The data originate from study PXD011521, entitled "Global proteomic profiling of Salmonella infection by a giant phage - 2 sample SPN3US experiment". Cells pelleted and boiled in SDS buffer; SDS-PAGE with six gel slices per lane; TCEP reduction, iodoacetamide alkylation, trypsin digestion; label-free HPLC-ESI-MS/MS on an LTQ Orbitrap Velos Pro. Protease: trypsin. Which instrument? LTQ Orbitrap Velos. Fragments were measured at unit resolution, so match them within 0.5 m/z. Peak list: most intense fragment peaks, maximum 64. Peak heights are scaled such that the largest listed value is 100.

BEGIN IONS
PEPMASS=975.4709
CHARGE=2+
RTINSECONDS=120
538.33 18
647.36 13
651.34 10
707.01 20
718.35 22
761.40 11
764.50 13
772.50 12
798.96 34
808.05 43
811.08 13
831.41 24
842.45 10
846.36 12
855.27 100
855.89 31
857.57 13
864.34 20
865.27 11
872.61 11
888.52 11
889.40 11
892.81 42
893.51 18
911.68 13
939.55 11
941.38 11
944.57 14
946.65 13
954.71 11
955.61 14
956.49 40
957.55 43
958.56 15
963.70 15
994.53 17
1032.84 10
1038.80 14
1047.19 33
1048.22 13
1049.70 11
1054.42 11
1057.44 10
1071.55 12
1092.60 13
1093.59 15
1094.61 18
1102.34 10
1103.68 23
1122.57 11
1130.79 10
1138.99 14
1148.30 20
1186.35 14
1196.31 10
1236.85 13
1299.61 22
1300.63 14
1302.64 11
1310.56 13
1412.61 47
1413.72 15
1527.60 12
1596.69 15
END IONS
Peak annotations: 538.33 (y5), 651.34 (y6), 764.50 (y7), 994.53 (y9), 1093.59 (y10), 857.57 (b9), 956.49 (b10), 1071.55 (b11), 1299.61 (b13), 1412.61 (b14), 1527.60 (b15), 939.55 (b10-17), 1054.42 (b11-17), 1596.69 (b16-18), 1300.63 (b13+i), 1413.72 (b14+i)
First choice: AGVVASQ(+0.98)DQVDDLLDSLGF
Match confidence: tentative, 50%
Not ruled out: AGVVASQDQ(+0.98)VDDLLDSLGF [doubtful, 30%]
Same sequence; the site is what is uncertain.